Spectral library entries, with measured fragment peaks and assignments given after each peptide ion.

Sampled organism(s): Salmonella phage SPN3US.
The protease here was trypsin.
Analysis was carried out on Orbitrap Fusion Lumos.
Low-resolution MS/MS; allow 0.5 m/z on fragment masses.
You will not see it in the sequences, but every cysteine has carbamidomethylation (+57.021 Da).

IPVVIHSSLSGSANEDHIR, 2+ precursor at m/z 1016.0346
```
110.1/21.7 "imm(H)",
120.1/22.5,
129.1/10.5,
148.0/10.6,
169.1/10.6,
175.1/42.0 "y1+",
185.1/10.4,
197.2/22.3,
211.2/24.7 "b2+",
213.3/12.6,
217.1/12.4,
225.1/12.8,
241.2/17.3,
242.2/11.6,
244.1/11.2,
251.2/17.5,
259.0/40.7,
260.0/12.3,
288.3/11.6 "y2+",
296.2/61.0,
297.2/16.5,
310.2/42.3 "b3+",
311.2/16.0,
378.1/15.8,
379.1/12.7,
381.2/35.3 "a4+",
382.4/11.2,
409.2/100.0 "b4+",
410.2/26.8 "b4+ 13C",
425.3/72.6 "y3+",
426.2/22.7 "y3+ 13C",
443.3/10.6,
494.3/18.9 "a5+",
503.3/21.9,
514.3/10.9,
515.3/40.2,
522.4/28.7 "b5+",
523.3/11.8 "b5+ 13C",
540.2/14.8 "y4+",
546.3/16.4,
589.2/13.6,
590.2/15.8,
631.4/14.9 "a6+",
659.4/15.5 "b6+",
746.4/18.8 "b7+",
747.2/13.2,
755.6/37.4 "y14++",
783.2/11.3 "y6+",
830.4/16.7,
861.9/12.2 "y16++",
960.1/26.6,
981.0/11.4,
984.5/14.7,
998.4/41.3 "y9+",
999.3/30.7 "y9+ 13C",
1007.6/32.3,
1085.4/17.6 "y10+",
1086.4/22.6,
1198.5/11.5 "y11+",
1285.6/12.3 "y12+",
1286.5/10.7 "y12+ 13C",
1372.5/14.8 "y13+",
1373.6/14.2 "y13+ 13C",
1510.6/11.0
```
Est. probability: 99%